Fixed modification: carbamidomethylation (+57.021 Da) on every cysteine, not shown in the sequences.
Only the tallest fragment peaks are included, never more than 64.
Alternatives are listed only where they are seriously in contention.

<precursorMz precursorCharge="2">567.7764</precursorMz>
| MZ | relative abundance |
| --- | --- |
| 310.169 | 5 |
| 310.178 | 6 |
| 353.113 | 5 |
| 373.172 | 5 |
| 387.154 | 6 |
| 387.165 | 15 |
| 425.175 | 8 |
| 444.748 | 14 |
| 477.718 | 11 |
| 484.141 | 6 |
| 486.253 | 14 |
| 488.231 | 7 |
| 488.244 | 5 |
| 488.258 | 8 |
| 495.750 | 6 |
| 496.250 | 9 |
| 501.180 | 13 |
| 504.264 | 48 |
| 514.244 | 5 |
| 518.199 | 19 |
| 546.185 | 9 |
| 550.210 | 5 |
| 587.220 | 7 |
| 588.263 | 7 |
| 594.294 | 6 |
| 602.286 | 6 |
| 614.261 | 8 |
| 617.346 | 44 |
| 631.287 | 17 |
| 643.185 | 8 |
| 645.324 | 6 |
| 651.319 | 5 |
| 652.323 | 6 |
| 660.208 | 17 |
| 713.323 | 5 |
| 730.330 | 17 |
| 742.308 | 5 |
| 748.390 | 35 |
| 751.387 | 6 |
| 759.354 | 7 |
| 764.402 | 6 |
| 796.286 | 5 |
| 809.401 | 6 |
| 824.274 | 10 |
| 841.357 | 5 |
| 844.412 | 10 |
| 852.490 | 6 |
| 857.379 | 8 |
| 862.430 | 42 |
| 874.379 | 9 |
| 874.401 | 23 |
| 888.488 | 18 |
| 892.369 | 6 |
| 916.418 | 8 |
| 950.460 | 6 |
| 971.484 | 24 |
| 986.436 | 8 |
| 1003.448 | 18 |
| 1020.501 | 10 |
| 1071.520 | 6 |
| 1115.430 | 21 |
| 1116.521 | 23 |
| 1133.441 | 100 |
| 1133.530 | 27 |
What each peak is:
504.264: y4
617.346: y5
748.390: y6
862.430: y7
495.750: y8++
387.165: b4
518.199: b5
631.287: b6
874.401: b8
1003.448: b9
486.253: y4-H2O
844.412: y7-H2O
501.180: b5-NH3
614.261: b6-NH3
857.379: b8-NH3
986.436: b9-NH3
373.172: KDE internal
Candidate: SGQNMLKDEL
Match confidence: almost certain
Close rivals: -
Modified residues: none
Formula: C46H79N13O18S
Precursor error: -0.4 ppm
Backbone bonds with an ion: 7 of 9
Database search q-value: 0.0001
Protein match: DnaJ-related protein SCJ1 (SCJ1, P25303)
Position in protein: 368-377
Protein's organism: Saccharomyces cerevisiae
Order taken from the database: S1-G2, K7-D8

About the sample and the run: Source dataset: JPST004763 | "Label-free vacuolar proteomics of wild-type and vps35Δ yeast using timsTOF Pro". The sample under study is from Saccharomyces cerevisiae. Sample details: strain: BY4741; material: isolated vacuoles; genotype: vps35 deletion; time: stationary phase. Digestion enzyme: trypsin. Recorded on timsTOF Pro.